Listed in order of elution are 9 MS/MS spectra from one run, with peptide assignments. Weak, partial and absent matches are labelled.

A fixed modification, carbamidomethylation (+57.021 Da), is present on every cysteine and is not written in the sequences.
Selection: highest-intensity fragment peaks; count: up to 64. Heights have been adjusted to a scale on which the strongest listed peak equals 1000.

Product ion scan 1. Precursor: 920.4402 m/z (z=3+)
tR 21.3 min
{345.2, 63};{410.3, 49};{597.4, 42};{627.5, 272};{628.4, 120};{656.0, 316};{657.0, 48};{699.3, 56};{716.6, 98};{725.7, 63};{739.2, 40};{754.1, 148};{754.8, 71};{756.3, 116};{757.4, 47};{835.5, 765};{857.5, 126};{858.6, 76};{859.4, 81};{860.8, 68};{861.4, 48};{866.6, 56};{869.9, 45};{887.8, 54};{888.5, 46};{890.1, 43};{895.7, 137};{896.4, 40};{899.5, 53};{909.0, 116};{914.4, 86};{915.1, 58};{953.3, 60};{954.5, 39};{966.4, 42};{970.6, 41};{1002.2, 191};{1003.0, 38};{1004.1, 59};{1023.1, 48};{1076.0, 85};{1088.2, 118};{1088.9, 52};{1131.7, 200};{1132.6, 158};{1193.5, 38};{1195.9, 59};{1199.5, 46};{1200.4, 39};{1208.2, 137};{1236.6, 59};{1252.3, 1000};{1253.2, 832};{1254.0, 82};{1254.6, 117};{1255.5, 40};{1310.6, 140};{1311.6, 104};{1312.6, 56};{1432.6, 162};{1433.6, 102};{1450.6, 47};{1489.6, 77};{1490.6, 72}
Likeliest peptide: QGAP[+15.9949]GASGDRGPP[+15.9949]GP[+15.9949]VGP[+15.9949]P[+15.9949]GLTGPAGEP[+15.9949]GR
How sure: 45%
Alternative assignments: QGAP[+15.9949]GASGDRGP[+15.9949]P[+15.9949]GPVGP[+15.9949]P[+15.9949]GLTGPAGEP[+15.9949]GR, 25%; anything else, 30%
The site of the modification is ambiguous.
Precursor neutral mass: 2758.299 Da
Annotation (first sequence):
345.2  y3
627.5  y13 2+
656.0  y14 2+
699.3  y7
716.6  b16-H2O 2+
754.1  b17 2+
756.3  y8
835.5  y27 3+
857.5  y9
858.6  y9 isotope
895.7  y19 2+ or b20 2+
914.4  p-H2O 3+
1002.2  y21 2+
1088.2  y23 2+
1131.7  y24 2+
1195.9  y26 2+
1208.2  b27 2+
1236.6  y13-NH3
1252.3  y27 2+
1310.6  y14
1311.6  y14 isotope

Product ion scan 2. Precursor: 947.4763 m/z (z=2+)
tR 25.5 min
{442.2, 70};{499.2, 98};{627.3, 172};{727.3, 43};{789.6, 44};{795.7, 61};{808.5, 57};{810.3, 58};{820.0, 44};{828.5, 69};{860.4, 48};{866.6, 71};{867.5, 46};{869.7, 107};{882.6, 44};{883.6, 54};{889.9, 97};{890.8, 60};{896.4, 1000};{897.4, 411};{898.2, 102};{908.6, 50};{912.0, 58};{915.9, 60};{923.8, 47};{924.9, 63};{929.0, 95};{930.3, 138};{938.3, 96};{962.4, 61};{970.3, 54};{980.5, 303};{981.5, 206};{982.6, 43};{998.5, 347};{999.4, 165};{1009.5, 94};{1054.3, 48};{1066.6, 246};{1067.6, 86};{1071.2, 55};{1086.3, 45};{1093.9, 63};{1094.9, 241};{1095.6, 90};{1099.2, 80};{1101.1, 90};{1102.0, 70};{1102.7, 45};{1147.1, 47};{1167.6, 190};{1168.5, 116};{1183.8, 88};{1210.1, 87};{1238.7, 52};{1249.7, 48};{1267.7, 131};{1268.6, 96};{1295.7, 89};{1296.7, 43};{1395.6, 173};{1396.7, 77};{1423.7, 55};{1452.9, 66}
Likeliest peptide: GVQGEQGATGLP[+15.9949]GVQGPP[+15.9949]GR
How sure: 65%
Alternative assignments: anything else, 35%
Precursor neutral mass: 1892.938 Da
Annotation:
442.2  y4
499.2  y5
627.3  y6
727.3  b8
810.3  b9-H2O
828.5  b9
869.7  y18 2+
896.4  y9
897.4  y9 isotope
938.3  p-H2O 2+
980.5  b11-H2O
981.5  b11-H2O isotope
998.5  b11
999.4  b11 isotope
1009.5  y10
1066.6  y11
1067.6  y11 isotope
1167.6  y12
1238.7  y13
1249.7  b14-H2O
1267.7  b14
1268.6  b14 isotope
1295.7  y14
1296.7  y14 isotope
1395.6  b15
1396.7  b15 isotope
1423.7  y15

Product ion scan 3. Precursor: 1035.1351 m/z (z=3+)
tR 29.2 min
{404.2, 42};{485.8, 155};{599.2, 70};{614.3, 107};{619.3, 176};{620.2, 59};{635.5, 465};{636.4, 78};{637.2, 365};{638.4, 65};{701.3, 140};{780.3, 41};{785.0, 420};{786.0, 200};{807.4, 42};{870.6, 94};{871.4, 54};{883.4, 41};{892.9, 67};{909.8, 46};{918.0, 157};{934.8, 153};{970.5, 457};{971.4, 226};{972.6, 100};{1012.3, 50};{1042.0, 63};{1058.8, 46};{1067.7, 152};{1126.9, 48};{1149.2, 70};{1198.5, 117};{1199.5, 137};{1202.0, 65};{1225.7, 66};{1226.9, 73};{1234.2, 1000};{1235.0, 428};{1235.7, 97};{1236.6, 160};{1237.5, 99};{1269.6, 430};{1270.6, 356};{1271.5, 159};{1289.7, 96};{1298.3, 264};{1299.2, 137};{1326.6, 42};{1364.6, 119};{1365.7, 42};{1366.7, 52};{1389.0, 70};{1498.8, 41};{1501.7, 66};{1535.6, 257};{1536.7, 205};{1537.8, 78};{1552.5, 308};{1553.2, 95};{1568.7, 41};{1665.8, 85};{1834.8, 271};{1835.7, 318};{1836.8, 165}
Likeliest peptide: GPP[+15.9949]GP[+15.9949]AGAP[+15.9949]GPQGFQGNP[+15.9949]GEP[+15.9949]GEP[+15.9949]GVSGPMGPR
How sure: 20%
Alternative assignments: GP[+15.9949]P[+15.9949]GPAGAP[+15.9949]GPQGFQGNP[+15.9949]GEP[+15.9949]GEP[+15.9949]GVSGPMGPR, 20%; anything else, 60%
The site of the modification is ambiguous.
Precursor neutral mass: 3102.383 Da
Annotation (first sequence):
404.2  b10 2+
485.8  y10 2+
614.3  y6
635.5  y13 2+
637.2  b8
638.4  b8 isotope
701.3  y7
785.0  y16 2+
807.4  b10
870.6  y18 2+
918.0  b20 2+
934.8  y19 2+
970.5  y10
971.4  y10 isotope
1067.7  b23 2+
1149.2  y23 2+
1202.0  b26 2+
1234.2  y25 2+
1236.6  b14 or b27-H2O 2+
1269.6  y13
1270.6  y13 isotope
1298.3  y27 2+
1364.6  b15
1365.7  b15 isotope
1535.6  b17
1536.7  b17 isotope
1568.7  y16
1665.8  y17-NH3
1834.8  b20
1835.7  b20 isotope

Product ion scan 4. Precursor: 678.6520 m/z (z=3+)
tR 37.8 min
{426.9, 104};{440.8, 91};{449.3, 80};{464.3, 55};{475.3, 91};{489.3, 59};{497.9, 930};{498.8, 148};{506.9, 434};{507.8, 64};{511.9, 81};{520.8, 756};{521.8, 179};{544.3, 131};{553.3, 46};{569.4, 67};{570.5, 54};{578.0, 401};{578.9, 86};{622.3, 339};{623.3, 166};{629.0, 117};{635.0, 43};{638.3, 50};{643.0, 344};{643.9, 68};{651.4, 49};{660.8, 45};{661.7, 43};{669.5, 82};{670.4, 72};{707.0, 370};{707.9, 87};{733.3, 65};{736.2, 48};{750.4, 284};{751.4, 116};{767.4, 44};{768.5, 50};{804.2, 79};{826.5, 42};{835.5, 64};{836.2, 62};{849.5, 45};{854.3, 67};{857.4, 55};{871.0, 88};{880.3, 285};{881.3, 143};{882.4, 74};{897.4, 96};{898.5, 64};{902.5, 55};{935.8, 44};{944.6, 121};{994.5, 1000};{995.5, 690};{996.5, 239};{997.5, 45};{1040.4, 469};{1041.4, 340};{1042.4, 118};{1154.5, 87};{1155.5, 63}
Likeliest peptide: WGPHCEICPFQGTVAFK
How sure: 99%
Bond coverage: 11 of 16; Precursor neutral mass: 2032.934 Da; Order not fixed by the main ion series: W1-C5, G12-T13
Annotation:
440.8  b7 2+ or y8-NH3 2+
449.3  y8 2+
464.3  y4
497.9  y9 2+
511.9  b8-H2O 2+
520.8  b8 2+
578.0  y10 2+
622.3  y6
623.3  y6 isotope
638.3  b5
643.0  b10 2+
707.0  b11 2+
733.3  y7-NH3
750.4  y7
751.4  y7 isotope
767.4  b6
835.5  b14 2+
871.0  b15 2+
880.3  b7
881.3  b7 isotope
897.4  y8
898.5  y8 isotope
944.6  b16 2+
994.5  y9
995.5  y9 isotope
1040.4  b8
1041.4  b8 isotope
1154.5  y10
1155.5  y10 isotope

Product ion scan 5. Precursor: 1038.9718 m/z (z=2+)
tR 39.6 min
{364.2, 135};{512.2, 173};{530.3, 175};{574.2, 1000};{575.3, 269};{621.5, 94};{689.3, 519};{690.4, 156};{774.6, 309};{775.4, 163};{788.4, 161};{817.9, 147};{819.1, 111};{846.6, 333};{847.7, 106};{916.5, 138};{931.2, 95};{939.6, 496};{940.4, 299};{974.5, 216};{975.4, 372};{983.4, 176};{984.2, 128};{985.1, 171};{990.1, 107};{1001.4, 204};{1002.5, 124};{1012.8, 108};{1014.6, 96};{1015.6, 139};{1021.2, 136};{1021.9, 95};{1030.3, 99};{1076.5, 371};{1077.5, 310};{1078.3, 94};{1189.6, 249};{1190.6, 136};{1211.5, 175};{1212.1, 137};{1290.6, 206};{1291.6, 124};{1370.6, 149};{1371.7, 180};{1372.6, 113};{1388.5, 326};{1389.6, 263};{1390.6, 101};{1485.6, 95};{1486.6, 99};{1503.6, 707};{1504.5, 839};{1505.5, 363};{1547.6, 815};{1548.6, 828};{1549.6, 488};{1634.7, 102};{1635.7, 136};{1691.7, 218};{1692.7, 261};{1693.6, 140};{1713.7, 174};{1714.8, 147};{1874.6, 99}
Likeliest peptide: GAAWGSPCTLCQVDPICGK
How sure: 99%
Bond coverage: 12 of 18; Precursor neutral mass: 2075.929 Da; Order not fixed by the main ion series: G1-A3, P7-C8, P15-I16, C17-K19
Annotation:
364.2  y3
512.2  b6-H2O
530.3  b6
574.2  y5
575.3  y5 isotope
689.3  y6
690.4  y6 isotope
774.6  y13 2+
788.4  y7
817.9  y14 2+
846.6  y15 2+
916.5  y8
939.6  y16 2+
983.4  b10-H2O
984.2  b10-H2O isotope
1001.4  b10
1002.5  b10 isotope
1076.5  y9
1077.5  y9 isotope
1189.6  y10
1190.6  y10 isotope
1290.6  y11
1291.6  y11 isotope
1370.6  b13-H2O
1388.5  b13
1389.6  b13 isotope
1485.6  b14-H2O
1486.6  b14-NH3
1503.6  b14
1547.6  y13
1548.6  y13 isotope
1634.7  y14
1691.7  y15
1692.7  y15 isotope
1713.7  b16
1714.8  b16 isotope

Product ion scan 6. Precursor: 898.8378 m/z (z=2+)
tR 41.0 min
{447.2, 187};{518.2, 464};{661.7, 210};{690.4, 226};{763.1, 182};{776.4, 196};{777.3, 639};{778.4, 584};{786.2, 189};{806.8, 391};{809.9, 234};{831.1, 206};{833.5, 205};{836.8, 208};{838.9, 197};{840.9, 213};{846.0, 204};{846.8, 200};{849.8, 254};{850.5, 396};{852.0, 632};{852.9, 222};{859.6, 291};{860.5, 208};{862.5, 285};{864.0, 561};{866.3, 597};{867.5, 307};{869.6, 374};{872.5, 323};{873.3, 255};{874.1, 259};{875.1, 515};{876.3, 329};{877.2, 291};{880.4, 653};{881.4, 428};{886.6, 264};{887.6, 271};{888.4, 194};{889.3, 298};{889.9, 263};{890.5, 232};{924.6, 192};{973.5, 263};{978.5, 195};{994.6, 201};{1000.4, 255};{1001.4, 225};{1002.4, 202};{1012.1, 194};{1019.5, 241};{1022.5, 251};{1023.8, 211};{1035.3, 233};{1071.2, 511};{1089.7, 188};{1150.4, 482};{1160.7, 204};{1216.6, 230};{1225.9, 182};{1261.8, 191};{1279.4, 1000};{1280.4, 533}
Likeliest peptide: CEDIDECVEEPEIC
How sure: 80%
Alternative assignments: anything else, 20%
Precursor neutral mass: 1795.661 Da
Annotation:
518.2  y4 or b4
776.4  y6
889.9  p-H2O 2+
1035.3  y8
1150.4  b9
1279.4  y10
1280.4  y10 isotope

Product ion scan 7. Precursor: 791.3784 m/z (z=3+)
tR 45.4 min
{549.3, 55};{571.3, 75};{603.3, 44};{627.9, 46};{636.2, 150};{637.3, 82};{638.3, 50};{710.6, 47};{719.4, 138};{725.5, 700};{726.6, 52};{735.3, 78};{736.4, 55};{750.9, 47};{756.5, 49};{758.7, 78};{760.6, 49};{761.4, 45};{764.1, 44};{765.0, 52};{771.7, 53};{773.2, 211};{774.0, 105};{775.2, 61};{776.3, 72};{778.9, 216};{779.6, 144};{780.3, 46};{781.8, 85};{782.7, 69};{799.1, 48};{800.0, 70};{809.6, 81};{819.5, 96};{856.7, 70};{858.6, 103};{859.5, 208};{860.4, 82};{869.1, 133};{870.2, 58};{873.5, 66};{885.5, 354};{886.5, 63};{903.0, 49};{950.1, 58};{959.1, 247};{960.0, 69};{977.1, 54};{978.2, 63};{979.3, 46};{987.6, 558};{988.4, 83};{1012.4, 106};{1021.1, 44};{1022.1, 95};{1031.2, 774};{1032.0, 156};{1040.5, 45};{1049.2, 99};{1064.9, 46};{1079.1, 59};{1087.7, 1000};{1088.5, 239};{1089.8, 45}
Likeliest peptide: not identified
Precursor neutral mass: 2371.113 Da

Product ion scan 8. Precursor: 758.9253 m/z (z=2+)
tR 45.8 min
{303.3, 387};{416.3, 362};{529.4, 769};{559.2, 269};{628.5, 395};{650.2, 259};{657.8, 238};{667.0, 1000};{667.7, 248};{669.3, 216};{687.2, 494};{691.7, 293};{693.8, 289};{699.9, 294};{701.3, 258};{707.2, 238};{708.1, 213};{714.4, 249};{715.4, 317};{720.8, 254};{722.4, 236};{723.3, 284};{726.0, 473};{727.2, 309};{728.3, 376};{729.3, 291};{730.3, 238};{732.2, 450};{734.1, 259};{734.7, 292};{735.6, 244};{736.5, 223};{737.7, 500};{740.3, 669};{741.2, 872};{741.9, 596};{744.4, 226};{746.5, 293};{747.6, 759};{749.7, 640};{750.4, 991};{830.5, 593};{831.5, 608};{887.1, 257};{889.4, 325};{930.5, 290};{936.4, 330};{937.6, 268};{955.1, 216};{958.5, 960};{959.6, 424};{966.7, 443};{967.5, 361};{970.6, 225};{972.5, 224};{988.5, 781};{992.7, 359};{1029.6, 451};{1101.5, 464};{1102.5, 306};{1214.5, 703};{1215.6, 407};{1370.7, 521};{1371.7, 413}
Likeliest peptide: AITDSAQAMVLLGVK
How sure: 99%
Bond coverage: 9 of 14; Precursor neutral mass: 1515.836 Da; Order not fixed by the main ion series: A1-I2, T3-S5, A8-M9, G13-V14
Annotation:
303.3  y3
416.3  y4
529.4  y5
559.2  b6
628.5  y6
667.0  y13 2+
669.3  b7-H2O
687.2  b7
714.4  y14-H2O 2+
740.3  b8-H2O
749.7  p-H2O 2+
830.5  y8
889.4  b9
958.5  y9
959.6  y9 isotope
970.6  b10-H2O
988.5  b10
1029.6  y10
1101.5  b11
1102.5  b11 isotope
1214.5  b12
1215.6  b12 isotope
1370.7  b14
1371.7  b14 isotope

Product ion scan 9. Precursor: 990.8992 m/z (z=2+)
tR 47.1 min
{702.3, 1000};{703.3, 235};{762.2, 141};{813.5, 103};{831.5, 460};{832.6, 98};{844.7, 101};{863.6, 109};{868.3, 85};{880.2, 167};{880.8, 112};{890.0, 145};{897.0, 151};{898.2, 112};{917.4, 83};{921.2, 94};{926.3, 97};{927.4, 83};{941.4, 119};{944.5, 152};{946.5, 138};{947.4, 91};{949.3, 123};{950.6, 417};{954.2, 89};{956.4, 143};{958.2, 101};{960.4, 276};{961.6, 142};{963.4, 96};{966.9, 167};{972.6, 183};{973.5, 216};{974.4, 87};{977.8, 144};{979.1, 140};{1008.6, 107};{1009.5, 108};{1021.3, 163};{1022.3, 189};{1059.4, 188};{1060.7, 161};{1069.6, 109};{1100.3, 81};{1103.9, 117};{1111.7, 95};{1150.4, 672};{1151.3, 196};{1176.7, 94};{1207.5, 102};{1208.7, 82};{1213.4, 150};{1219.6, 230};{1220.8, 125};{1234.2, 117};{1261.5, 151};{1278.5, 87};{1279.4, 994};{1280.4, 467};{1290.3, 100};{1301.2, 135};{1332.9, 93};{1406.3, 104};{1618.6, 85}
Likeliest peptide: CEDIDECVEEPEICAL
How sure: 90%
Bond coverage: 6 of 15; Precursor neutral mass: 1979.784 Da; Order not fixed by the main ion series: C1-E6, P11-I13, C14-L16
Annotation:
702.3  y6
703.3  y6 isotope
762.2  b6
831.5  y7
832.6  y7 isotope
960.4  y8
961.6  y8 isotope
1021.3  b8
1059.4  y9
1150.4  b9
1151.3  b9 isotope
1219.6  y10
1261.5  b10-H2O
1279.4  b10
1280.4  b10 isotope
1618.6  b13

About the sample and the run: Taxonomy: Homo sapiens. The protein sample was treated with trypsin for digestion. Mass spectrometer: Orbitrap Fusion. Fragmentation method: CID. Fragment masses are of low resolution, good to about 0.5 m/z.